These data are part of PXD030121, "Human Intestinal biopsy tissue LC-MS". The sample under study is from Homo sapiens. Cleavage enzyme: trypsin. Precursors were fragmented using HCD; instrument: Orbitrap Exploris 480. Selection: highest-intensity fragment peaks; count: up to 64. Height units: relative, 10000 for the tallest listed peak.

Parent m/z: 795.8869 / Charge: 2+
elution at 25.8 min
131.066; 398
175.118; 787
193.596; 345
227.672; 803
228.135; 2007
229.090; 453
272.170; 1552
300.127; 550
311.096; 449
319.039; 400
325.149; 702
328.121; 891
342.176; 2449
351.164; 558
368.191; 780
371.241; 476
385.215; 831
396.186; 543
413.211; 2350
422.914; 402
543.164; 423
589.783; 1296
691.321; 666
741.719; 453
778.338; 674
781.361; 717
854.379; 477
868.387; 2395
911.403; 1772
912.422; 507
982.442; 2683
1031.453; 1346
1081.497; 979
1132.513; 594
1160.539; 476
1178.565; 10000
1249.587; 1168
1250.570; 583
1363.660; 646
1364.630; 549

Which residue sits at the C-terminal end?
K = lysine.

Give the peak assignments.
ion	m/z
y12+	1178.565
y10+	982.442
b3+	342.176
b4+	413.211
b2+	228.135
y9+	911.403
y12++	589.783
y13+	1249.587
y11+	1081.497
a4+	385.215
b3-NH3+	325.149
y7+	691.321
y14+	1363.660
int. NNA	300.127
b4-NH3+	396.186
y8+	854.379
y12-H2O+	1160.539
int. NN	229.090

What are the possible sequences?
LNNAPVAGYEGDVGSK, probability 99%

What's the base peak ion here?
m/z 1178.565 is labelled y12+, which refers to the last 12 residues (PVAGYEGDVGSK), charge 1+.

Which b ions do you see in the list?
b2, b3 and b4.

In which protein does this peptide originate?
CMP-N-acetylneuraminate-beta-galactosamide-alpha-2,3-sialyltransferase 4 (ST3GAL4, Q11206), residues 147 to 162.

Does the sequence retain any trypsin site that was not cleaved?
It has none.